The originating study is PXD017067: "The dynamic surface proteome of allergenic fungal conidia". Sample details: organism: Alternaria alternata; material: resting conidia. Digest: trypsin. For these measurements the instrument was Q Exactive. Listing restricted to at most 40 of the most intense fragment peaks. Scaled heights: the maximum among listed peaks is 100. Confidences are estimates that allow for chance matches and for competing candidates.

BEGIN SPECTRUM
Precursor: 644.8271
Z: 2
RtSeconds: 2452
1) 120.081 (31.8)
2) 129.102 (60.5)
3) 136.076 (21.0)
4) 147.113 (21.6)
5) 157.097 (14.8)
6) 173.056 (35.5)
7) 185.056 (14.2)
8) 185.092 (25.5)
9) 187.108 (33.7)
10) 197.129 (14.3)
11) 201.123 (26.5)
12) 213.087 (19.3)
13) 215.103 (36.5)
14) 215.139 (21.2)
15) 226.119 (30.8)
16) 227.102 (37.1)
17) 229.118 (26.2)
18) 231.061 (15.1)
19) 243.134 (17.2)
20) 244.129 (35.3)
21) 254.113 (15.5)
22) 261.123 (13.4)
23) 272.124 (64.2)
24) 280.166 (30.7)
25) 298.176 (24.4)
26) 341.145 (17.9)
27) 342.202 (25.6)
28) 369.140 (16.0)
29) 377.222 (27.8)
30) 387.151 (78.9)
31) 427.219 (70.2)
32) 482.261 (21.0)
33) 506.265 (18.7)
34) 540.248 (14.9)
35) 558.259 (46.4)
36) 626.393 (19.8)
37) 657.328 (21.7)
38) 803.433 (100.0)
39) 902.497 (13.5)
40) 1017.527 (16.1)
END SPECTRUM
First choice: DGVDVPSLEMVK (99%)
Modified residues: none | Molecular formula: C55H93N13O20S | Theoretical neutral mass: 1287.6381 Da | Precursor error: +1.2 ppm | Cleavages seen: 7 of 11 | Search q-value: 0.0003 | Residues whose order the peaks leave open: D1-G2, P6-L8, M10-V11
Assigned peaks: {"y1-H2O": 129.102, "y1": 147.113, "b2": 173.056, "a3": 244.129, "b3-H2O": 254.113, "b3": 272.124, "int. PSL-H2O": 280.166, "int. PSL": 298.176, "b4-H2O": 369.140, "y3": 377.222, "b4": 387.151, "int. PSLE": 427.219, "y4": 506.265, "int. PSLEM": 558.259, "int. PSLEMV": 657.328, "y7": 803.433, "y8": 902.497, "y9": 1017.527}